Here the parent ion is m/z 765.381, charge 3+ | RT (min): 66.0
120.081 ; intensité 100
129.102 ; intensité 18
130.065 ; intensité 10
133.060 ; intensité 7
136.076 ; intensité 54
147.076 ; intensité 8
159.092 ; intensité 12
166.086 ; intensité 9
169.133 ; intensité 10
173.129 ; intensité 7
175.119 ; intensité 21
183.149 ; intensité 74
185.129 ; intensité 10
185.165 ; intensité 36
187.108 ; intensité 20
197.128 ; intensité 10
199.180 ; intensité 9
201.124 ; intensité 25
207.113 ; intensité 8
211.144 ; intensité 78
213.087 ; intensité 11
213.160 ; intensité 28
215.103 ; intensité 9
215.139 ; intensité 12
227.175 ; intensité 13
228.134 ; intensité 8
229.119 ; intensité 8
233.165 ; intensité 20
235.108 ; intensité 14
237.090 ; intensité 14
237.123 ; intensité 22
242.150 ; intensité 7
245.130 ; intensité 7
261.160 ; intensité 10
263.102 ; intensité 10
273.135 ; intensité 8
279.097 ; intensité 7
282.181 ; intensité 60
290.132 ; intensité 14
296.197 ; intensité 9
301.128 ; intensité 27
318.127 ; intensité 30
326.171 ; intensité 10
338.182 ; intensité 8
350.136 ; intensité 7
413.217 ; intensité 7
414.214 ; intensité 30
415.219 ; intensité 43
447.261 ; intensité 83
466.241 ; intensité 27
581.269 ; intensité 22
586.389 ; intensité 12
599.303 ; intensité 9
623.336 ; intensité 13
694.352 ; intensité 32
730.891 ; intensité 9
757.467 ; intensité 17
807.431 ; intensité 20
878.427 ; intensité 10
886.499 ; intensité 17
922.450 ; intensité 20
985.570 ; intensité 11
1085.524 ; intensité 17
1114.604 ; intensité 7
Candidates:
  GDKVTYVDFLAYDILDQYR (confidence 98%)
Cleavages seen: 8 of 18
Observed mass: 2293.121 Da
Order not fixed by the main ion series: G1-D8, F9-A11, Y12-D13
Fragment assignments: imm F (120.081) | imm Y (136.076) | y1 (175.119) | y2 (338.182) | internal-AYD (350.136) | y3 (466.241) | y4 (581.269) | y5 (694.352) | y6 (807.431) | b8 (878.427) | y8 (1085.524)

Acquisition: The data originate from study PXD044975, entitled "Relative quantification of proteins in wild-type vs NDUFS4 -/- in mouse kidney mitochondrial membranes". The analysed material came from Mus musculus. Conditions of this sample: material: kidney mitochondrial membranes; genotype: wild type; health: healthy; time: age 4-5 weeks. Peptides were produced with trypsin as the protease. Fragmentation: HCD; instrument: Q Exactive HF.